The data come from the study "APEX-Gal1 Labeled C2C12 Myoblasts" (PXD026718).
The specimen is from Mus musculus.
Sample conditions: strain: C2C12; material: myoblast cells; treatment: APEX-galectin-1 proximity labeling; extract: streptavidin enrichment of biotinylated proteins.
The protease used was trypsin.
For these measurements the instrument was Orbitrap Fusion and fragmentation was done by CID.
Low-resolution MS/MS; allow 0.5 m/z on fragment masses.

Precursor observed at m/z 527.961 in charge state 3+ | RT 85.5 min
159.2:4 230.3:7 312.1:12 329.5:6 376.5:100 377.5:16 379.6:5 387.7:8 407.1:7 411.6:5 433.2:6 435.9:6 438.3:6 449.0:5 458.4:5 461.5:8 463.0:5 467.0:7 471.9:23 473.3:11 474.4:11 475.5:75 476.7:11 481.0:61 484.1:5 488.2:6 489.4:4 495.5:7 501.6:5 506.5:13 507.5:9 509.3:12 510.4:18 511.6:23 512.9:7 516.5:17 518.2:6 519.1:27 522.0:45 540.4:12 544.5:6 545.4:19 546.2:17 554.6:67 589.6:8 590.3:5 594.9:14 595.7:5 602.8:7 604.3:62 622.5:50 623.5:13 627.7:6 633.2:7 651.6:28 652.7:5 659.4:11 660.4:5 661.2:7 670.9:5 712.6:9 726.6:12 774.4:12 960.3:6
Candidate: WK(tmt)DDGEFVK(tmt)
Estimated confidence: 0.95
Modifications: a TMT 6/10/11-plex tag on K2 and a TMT 6/10/11-plex tag on K9 | Calculated mass: 1580.8604 Da | Matched intensity: 60% | Bond coverage: 6 of 8 | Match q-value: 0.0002 | Measured neutral mass: 1580.861 Da
Peak assignments:
- y4++ or y1, 376.5
- b4++, 387.7
- y2-NH3, 458.4
- b6-H2O++, 471.9
- y2, 475.5
- y2 iso1, 476.7
- b6++, 481.0
- a2, 516.5
- precursor-H2O+++, 522.0
- b2, 544.5
- b7-H2O++, 545.4
- b7++, 554.6
- b8-H2O++, 594.9
- b8++, 604.3
- y3, 622.5
- y3 iso1, 623.5
- b3, 659.4
- b3 iso1, 660.4
- b4, 774.4